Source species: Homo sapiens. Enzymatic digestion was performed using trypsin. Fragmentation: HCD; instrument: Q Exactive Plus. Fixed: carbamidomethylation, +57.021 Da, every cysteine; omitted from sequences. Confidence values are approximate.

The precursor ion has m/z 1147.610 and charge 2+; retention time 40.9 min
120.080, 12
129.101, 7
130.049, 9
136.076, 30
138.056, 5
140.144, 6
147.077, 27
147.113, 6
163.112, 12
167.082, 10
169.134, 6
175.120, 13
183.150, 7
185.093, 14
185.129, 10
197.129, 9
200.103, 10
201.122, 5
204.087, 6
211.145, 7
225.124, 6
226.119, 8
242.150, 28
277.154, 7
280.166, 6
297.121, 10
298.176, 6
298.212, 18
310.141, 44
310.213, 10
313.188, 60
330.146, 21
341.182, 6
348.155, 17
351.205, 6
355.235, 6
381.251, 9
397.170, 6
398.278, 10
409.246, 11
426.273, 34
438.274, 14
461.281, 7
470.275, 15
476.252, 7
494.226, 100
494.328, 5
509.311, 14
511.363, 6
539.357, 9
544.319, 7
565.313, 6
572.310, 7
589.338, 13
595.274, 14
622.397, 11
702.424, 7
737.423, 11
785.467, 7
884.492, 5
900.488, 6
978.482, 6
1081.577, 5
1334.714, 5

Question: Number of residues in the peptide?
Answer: Residue count: 20.

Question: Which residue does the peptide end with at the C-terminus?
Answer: Q, that is, glutamine.

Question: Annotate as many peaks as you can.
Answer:
imm(F) 120.080
y1-NH3 130.049
imm(Y) 136.076
y1 147.077
int(PS-H2O) 167.082
int(PV-CO) 169.134
int(PS) 185.093
int(AL) 185.129
int(PV) 197.129
int(QA) 200.103
b2-NH3 225.124
b2 242.150
int(IY) 277.154
int(ALI) 298.212
y2 310.141
int(PVL) 310.213
b3 313.188
int(PSY-H2O) 330.146
int(PSY) 348.155
y3 397.170
a4 398.278
b4-NH3 409.246
b4 426.273
int(PVLQ) 438.274
y4 494.226
int(PVLQA) 509.311
a5 511.363
b5 539.357
y5 595.274
int(PVLQAL) 622.397
b6 702.424

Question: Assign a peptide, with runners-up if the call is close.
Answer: LQALIYPVLQALDFNTPSYQ
Match confidence: 99%
Other candidates: none

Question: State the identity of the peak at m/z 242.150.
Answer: The ion at m/z 242.150 is b2, corresponding to the first 2 residues (LQ), charge 1+.

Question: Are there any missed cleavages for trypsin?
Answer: It has none.

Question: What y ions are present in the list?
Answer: y1, y2, y3, y4 and y5.